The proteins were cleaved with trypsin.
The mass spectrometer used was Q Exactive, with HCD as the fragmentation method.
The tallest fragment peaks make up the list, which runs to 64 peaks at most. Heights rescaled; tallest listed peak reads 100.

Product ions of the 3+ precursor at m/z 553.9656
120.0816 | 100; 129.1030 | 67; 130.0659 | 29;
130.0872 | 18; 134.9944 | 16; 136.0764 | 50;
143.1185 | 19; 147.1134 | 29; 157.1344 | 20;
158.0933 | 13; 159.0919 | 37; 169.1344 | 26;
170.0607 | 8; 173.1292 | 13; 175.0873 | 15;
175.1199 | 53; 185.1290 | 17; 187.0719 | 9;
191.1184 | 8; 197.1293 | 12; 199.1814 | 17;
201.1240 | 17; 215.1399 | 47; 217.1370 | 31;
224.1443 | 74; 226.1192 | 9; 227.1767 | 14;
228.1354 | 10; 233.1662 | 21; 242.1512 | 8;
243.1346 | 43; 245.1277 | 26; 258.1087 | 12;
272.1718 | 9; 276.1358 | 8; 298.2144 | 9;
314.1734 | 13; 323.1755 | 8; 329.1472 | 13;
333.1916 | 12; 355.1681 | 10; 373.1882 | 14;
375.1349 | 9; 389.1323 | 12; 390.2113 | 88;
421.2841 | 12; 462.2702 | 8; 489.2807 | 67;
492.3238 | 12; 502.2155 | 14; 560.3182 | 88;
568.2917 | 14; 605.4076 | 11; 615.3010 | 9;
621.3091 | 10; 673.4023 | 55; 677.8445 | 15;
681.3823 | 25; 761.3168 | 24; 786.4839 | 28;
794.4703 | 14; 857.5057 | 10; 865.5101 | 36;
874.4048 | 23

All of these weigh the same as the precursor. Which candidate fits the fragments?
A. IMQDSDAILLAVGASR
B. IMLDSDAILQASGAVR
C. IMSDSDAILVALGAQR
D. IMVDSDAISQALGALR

Candidate A: IMQDSDAILLAVGASR. Matched b and y ion counts: 10 for A, 4 for B, 2 for C and 2 for D.

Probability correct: 99%
Peak identities:
- 390.21: y4+
- 560.32: y6+
- 489.28: y5+
- 673.40: y7+
- 175.12: y1+
- 217.14: a2+
- 786.48: y8+
- 761.32: b7+
- 874.40: b8+
- 373.19: b3+
- 158.09: y1-NH3+
- 333.19: y3+
- 389.13: int. DSDA
- 228.14: int. AVG
- 298.21: int. AIL
- 375.13: int. MQD